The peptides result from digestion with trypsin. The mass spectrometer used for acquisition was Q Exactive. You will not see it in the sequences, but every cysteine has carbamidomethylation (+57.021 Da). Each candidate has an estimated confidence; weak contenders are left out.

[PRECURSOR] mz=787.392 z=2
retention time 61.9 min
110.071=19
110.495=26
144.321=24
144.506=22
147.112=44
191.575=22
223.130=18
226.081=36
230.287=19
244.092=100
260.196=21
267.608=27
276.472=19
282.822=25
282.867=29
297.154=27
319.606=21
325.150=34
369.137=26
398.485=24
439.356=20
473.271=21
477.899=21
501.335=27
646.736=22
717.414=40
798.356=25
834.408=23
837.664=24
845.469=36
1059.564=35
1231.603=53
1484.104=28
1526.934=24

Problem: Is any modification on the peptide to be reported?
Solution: Negative.

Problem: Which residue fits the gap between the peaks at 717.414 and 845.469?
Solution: The gap equals 128.055 and corresponds to glutamine (Q), which has a residue mass of 128.059.

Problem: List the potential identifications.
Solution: ENVGDDVQTDQLIK 99%

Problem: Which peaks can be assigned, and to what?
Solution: y1 at 147.112 | y2 at 260.196 | y4 at 501.335 | y6 at 717.414 | y7 at 845.469 | y9 at 1059.564 | y11 at 1231.603 | b2 at 244.092 | b2-H2O at 226.081 | b3-H2O at 325.150

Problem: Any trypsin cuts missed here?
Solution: None present.